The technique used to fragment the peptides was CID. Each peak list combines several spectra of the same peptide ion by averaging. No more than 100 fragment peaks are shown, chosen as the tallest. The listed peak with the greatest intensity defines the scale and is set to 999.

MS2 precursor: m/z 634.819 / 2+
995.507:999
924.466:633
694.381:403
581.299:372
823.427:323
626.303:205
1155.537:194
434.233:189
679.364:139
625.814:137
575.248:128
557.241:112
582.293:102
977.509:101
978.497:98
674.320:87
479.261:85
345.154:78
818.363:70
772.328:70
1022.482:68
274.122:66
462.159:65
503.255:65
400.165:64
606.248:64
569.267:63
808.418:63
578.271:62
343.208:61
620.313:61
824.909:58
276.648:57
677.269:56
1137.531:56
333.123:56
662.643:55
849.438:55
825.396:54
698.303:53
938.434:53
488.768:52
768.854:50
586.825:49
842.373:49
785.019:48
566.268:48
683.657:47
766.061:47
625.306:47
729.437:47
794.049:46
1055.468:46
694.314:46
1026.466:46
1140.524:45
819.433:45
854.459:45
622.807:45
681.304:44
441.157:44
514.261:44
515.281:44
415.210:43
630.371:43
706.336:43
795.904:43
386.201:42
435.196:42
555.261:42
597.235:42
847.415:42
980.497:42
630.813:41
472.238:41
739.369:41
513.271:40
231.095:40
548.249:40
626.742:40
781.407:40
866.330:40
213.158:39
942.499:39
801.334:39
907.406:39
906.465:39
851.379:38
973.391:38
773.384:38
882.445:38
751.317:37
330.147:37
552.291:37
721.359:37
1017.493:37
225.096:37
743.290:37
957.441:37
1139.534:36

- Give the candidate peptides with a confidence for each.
  IC(+57.02)ATELFSATR
Assignment confidence: 0.99
Also possible: nothing close

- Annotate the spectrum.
  int TE at 231.10, b(2) at 274.12, int C(+57.02)AT at 333.12, b(3) at 345.15, int ATEL at 415.21, y(4) at 434.23, int C(+57.02)ATE at 462.16, b(5)-H2O at 557.24, y(10)-H2O²⁺ at 569.27, b(5) at 575.25, y(10)²⁺ at 578.27, y(5) at 581.30, y(5) isotope at 582.29, precursor-H2O²⁺ at 625.81, precursor-NH3²⁺ at 626.30, y(6) at 694.38, y(7) at 823.43, y(8)-H2O at 906.47, y(8) at 924.47, y(9)-H2O at 977.51, y(9)-H2O isotope at 978.50, y(9) at 995.51, y(10)-H2O at 1137.53, y(10) at 1155.54

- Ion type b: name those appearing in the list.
  b2, b3 and b5.